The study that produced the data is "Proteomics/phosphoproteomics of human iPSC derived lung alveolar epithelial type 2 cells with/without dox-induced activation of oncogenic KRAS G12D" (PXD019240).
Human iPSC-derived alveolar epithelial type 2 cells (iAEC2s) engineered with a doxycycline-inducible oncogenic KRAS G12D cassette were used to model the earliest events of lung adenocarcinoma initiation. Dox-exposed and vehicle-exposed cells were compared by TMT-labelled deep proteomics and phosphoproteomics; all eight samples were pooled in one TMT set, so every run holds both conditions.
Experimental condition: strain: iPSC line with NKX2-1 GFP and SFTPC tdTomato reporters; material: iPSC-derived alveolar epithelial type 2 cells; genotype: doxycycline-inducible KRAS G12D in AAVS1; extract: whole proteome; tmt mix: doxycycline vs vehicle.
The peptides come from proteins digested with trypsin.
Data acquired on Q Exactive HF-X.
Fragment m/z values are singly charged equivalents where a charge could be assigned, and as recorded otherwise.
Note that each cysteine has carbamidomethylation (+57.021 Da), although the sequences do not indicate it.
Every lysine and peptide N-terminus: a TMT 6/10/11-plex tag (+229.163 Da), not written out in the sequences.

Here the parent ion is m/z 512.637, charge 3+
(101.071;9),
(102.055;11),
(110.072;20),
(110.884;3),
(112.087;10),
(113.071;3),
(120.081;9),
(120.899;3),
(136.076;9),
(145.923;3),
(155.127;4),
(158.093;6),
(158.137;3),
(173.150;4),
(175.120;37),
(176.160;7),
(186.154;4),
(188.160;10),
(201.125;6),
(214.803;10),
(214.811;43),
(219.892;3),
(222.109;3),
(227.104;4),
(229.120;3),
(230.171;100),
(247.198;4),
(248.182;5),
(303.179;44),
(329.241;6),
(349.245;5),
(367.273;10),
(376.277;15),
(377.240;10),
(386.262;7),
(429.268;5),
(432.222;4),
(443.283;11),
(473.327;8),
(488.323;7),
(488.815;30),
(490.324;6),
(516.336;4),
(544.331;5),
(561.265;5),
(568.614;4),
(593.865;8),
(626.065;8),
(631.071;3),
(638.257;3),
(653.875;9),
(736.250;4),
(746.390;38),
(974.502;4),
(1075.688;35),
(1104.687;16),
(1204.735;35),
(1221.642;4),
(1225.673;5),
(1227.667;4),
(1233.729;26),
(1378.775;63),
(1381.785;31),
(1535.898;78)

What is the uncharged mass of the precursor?
The expression (m/z − 1.00728) × 3 evaluates to 1534.889 Da.

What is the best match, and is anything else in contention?
FLQKEEQR
Chance of being right: 0.99

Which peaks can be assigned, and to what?
175.12 y1 | 303.18 y2 | 432.22 y3 | 561.27 y4 | 377.24 b1 | 490.32 b2 | 488.32 b4++ | 1104.69 b5 | 1233.73 b6 | 158.09 y1-NH3 | 544.33 b5-NH3++ | 349.25 a1 | 1535.90 parent | 101.07 immonium Q | 102.06 immonium E | 112.09 immonium R-NH3 | 120.08 immonium F | 230.17 tag ion

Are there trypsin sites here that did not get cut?
The chain stayed uncut after K4, which makes 1.

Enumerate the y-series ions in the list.
y1, y2, y3 and y4.

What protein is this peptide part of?
STE20-like serine/threonine-protein kinase (SLK, Q9H2G2), residues 836 to 843.

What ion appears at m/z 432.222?
The peak at m/z 432.222 comes from y3, that is, the last 3 residues (EQR), charge 1+.